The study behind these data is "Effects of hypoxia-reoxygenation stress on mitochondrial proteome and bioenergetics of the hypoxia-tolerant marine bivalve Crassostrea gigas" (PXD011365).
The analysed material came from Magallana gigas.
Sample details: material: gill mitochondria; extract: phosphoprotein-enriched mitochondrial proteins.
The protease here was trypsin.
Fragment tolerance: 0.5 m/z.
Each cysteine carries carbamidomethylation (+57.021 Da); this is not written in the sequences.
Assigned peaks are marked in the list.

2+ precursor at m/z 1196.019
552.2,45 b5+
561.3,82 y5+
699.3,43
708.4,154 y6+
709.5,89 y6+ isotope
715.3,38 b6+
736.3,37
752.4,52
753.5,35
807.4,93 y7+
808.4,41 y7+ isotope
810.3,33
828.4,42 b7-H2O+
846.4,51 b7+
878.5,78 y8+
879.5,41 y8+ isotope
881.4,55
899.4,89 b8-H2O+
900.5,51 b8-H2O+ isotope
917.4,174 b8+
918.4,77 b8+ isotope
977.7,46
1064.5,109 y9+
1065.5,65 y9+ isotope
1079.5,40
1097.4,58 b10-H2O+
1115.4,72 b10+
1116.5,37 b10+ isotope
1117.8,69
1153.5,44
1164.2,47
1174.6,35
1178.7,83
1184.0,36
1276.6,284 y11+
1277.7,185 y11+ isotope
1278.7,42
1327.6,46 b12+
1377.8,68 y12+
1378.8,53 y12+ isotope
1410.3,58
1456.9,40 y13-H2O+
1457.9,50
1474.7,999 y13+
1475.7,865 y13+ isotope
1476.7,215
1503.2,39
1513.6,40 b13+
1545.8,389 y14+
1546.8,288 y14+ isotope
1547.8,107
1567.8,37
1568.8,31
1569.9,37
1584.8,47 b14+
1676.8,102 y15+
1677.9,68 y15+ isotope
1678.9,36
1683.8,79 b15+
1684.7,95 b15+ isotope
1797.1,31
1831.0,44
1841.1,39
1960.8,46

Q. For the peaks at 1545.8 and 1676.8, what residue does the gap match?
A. The spacing of 131.0 matches methionine (M), whose residue mass is 131.0.

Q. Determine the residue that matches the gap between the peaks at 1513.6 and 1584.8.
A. Difference 71.2, in line with alanine (A) (residue mass 71.0).

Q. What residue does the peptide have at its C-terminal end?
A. Arginine, written R.

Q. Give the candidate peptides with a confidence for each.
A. FSSDDYMAPTPDWAVFGAEER, probability 99%

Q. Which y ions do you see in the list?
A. y5, y6, y7, y8, y9, y11, y12, y13, y14 and y15.

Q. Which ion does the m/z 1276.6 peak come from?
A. m/z 1276.6 is assigned as y11+, that is, the last 11 residues (PDWAVFGAEER), charge 1+.